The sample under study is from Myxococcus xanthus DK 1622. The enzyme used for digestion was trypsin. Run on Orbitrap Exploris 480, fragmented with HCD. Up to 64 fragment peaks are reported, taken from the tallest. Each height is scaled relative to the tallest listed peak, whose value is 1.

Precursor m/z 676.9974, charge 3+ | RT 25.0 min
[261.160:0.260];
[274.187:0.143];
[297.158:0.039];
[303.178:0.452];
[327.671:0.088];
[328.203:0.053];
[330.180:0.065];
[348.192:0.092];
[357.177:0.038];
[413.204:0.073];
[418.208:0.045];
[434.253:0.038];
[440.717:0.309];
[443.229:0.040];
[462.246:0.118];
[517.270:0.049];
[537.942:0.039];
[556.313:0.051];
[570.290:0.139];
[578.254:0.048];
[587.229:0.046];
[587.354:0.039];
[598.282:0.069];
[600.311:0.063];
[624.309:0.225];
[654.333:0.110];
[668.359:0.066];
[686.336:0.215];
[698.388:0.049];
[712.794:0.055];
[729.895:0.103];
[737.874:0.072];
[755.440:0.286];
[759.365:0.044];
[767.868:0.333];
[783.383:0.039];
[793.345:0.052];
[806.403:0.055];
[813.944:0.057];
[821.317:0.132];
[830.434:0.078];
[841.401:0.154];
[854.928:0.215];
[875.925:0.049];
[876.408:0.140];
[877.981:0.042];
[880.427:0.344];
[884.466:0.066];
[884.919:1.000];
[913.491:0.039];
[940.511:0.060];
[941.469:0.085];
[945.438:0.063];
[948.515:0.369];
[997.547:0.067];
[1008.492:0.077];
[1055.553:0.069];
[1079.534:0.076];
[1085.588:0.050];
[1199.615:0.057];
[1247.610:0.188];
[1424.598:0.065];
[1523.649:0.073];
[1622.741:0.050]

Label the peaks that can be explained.
587.354: y6
948.515: y9
1199.615: y11
600.311: y11++
686.336: y13++
767.868: y14++
841.401: y15++
884.919: y16++
941.469: y17++
261.160: b2
348.192: b3
876.408: y16-NH3++
330.180: b3-H2O

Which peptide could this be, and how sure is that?
FISFYGDNHPTYAGNVVK - 99%
Probably mixed in: AKQDLAAWLPHAGVPAAGAPEHVDQR (4+), giving y2 303.178, y3 418.208, y4 517.270, b5 556.313, y5 654.333, b7 698.388, y7 880.427, b8 884.466, b9 997.547, y9 1008.492, y12 1247.610